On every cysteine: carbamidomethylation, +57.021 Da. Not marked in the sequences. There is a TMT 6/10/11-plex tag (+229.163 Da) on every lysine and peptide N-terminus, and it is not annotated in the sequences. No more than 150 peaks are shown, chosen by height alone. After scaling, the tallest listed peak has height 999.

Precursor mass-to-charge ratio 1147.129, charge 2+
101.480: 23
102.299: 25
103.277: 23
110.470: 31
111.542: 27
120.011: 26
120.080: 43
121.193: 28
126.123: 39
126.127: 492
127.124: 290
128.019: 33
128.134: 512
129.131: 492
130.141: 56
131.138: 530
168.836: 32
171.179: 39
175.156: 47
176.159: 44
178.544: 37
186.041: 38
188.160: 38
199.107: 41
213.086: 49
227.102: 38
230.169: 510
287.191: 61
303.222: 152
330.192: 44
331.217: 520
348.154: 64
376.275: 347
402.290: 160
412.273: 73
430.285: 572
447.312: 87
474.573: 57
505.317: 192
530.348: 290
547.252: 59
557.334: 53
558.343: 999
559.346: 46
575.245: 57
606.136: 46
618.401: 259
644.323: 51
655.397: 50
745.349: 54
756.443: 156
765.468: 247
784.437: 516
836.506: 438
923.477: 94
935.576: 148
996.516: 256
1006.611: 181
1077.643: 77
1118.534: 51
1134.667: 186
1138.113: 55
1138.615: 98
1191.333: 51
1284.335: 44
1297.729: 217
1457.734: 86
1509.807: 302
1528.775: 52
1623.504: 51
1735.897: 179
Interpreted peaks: Imm-F 120.080, reporter ion 126.123, reporter ion 126.127, reporter ion 127.124, reporter ion 128.134, reporter ion 129.131, reporter ion 130.141, reporter ion 131.138, internal-PE-CO 199.107, internal-PD 213.086, internal-PE 227.102, cleaved tag 230.169, a1 303.222, b1 331.217, y1 376.275, a2 402.290, b2-H2O 412.273, b2 430.285, y2 505.317, a3 530.348, b3 558.343, b3+i 559.346, internal-PDYGAA 575.245, y3 618.401, b4 655.397, a5 756.443, y4 765.468, b5 784.437, y5 836.506, y15-H2O²⁺ 923.477, y6 935.576, b7 996.516, y7 1006.611, y8 1077.643, y9 1134.667, precursor-H2O²⁺ 1138.113, precursor-NH3²⁺ 1138.615, y10 1297.729, b12 1457.734, y12 1509.807, b13 1528.775, y14 1735.897
Call: TVQPEPDYGAAVAFLEK, 99%
Formula: C100[13C]8H167N21[15N]2O31
Monoisotopic mass: 2292.2407 Da
Share of listed intensity explained: 89%
Bond coverage: 15 of 16
Protein match: N-acyl-aliphatic-L-amino acid amidohydrolase (GFUS, A0ABI8A0W7)
Species: Felis catus
Measured neutral mass: 2292.243 Da
Stretches of unproven order: P6-D7

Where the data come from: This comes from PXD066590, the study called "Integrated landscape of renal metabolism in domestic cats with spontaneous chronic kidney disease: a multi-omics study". Sample organism: Felis catus. Experimental condition: material: kidney cortex. Cleaved with trypsin. Run on Orbitrap Fusion Lumos.